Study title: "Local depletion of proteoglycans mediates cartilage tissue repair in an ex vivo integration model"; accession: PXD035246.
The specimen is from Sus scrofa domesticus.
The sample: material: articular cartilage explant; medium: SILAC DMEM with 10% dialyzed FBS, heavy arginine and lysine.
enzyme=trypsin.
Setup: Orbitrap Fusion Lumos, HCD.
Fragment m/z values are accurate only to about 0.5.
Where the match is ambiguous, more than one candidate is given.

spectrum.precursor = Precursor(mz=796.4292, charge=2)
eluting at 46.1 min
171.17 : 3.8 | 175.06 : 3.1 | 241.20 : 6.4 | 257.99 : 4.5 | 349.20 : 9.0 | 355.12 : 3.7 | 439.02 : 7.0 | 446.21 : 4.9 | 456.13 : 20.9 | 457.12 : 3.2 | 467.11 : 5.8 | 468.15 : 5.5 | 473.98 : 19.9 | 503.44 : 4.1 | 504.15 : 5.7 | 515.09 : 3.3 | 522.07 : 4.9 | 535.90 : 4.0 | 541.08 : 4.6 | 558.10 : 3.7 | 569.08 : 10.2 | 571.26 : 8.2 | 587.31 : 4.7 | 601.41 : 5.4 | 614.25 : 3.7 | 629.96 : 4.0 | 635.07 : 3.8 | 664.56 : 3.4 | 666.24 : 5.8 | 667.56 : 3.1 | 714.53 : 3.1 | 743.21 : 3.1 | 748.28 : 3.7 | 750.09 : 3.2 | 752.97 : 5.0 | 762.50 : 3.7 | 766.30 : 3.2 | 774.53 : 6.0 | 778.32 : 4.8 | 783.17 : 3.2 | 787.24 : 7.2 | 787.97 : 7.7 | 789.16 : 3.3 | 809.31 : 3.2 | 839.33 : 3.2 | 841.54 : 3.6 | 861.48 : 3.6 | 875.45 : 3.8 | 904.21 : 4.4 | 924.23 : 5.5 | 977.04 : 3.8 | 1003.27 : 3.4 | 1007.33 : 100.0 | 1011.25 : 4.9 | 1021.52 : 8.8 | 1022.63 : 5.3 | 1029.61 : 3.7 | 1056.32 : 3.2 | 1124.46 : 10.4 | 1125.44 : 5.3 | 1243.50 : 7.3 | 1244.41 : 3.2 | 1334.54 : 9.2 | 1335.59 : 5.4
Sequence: TRPTDLVFVVDSSR, probability 0.95
Mods: none; Share of listed intensity explained: 30%; Bond coverage: 8 of 13; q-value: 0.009; Source protein: Matrilin-1 (MATN1, A0A4X1SK61); Organism: Sus scrofa; Stretches of unproven order: T1-R2, L6-V7, F8-V9, V10-D11
Assigned peaks: 175.06: y1 +R | 349.20: y3 +SS | 809.31: y7 | 1021.52: y9 +LV | 569.08: y10++ +D | 1334.54: y12 +PT | 257.99: b2 +TR | 355.12: b3 +P | 456.13: b4 +T | 571.26: b5 +D | 1029.61: b9 | 1243.50: b11 +VD | 241.20: b2-NH3 | 439.02: b4-NH3 | 666.24: b6-H2O | 766.30: b7-NH3 | 457.12: b4 M+1 | 1022.63: y9 M+1 | 1244.41: b11 M+1 | 1335.59: y12 M+1